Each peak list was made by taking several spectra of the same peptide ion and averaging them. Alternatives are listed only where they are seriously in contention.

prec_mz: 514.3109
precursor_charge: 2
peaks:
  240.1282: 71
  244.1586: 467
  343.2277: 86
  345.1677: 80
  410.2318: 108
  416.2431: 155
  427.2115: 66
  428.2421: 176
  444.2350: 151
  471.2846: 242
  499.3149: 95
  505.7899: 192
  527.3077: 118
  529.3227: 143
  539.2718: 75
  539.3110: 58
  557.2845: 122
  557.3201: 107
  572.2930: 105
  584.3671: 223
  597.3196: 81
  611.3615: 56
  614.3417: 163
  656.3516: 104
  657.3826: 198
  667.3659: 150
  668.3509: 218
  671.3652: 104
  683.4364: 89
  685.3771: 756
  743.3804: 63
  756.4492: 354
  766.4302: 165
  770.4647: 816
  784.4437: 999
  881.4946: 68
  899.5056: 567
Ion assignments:
| m/z | ion |
|---|---|
| 244.1586 | y2 |
| 343.2277 | y3 |
| 471.2846 | y5 |
| 584.3671 | y6 |
| 683.4364 | y7 |
| 770.4647 | y8 |
| 899.5056 | y9 |
| 345.1677 | b3 |
| 444.2350 | b4 |
| 557.3201 | b5 |
| 614.3417 | b6 |
| 685.3771 | b7 |
| 784.4437 | b8 |
| 881.4946 | b9 |
| 240.1282 | b2-H2O |
| 427.2115 | b4-NH3 |
| 539.3110 | b5-H2O |
| 597.3196 | b6-NH3 |
| 667.3659 | b7-H2O |
| 668.3509 | b7-NH3 |
| 766.4302 | b8-H2O |
| 416.2431 | a4 |
| 529.3227 | a5 |
| 657.3826 | a7 |
| 756.4492 | a8 |
| 505.7899 | prec-NH3++ |
Match: KESVIGAVPK
Est. probability: 99%
Mods: none
Chemical formula: C46H82N12O14
Theoretical neutral mass: 1026.6073 Da
Share of listed intensity explained: 86%
From protein: Thioredoxin M-type, chloroplastic (TRM1, Q41864)
Residues: 144-153
Order taken from the database: none

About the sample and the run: Sample origin: Zea mays. Fragment ions were generated by CID.